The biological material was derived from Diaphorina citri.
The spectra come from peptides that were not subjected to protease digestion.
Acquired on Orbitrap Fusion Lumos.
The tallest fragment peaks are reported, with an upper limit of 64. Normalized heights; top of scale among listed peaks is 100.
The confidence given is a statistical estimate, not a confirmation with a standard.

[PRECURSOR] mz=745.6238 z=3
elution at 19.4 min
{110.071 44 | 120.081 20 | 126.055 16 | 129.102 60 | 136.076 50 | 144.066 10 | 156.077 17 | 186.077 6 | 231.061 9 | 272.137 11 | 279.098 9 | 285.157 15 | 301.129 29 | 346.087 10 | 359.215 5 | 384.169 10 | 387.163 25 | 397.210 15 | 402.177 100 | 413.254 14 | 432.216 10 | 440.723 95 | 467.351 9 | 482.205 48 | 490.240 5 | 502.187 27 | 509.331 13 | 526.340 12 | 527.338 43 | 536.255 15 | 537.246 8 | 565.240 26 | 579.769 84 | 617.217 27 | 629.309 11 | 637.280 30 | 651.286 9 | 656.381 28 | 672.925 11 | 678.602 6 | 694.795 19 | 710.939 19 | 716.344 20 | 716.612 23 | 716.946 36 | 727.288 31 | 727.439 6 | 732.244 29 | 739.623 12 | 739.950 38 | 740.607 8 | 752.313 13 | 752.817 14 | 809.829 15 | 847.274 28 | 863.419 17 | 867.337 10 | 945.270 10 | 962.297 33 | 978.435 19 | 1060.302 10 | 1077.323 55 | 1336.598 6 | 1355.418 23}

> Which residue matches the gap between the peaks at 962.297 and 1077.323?
Spacing 115.026 -> aspartate (D), residue mass 115.027.

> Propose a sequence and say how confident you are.
#1 RDDDDDDDDYDFSRNRNS (very strong, 99%)

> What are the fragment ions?
y_4 (490.240); y_7^2+ (440.723); y_9^2+ (579.769); y_10^2+ (637.280); y_11^2+ (694.795); y_12^2+ (752.313); y_13^2+ (809.829); y_14^2+ (867.337); b_2 (272.137); b_3 (387.163); b_4 (502.187); b_5 (617.217); b_6 (732.244); b_7 (847.274); b_8 (962.297); b_9 (1077.323); b_11 (1355.418); y_5-NH3 (629.309); y_6-NH3 (716.344); y_7-NH3 (863.419); y_7-NH3^2+ (432.216); y_8-NH3 (978.435); b_8-NH3 (945.270); b_9-NH3 (1060.302); prec-H2O^3+ (739.623); prec-NH3^3+ (739.950); DD internal (231.061); DY internal (279.098); DDD internal (346.087); F immonium (120.081); Y immonium (136.076); y_12^2+ 13C (752.817)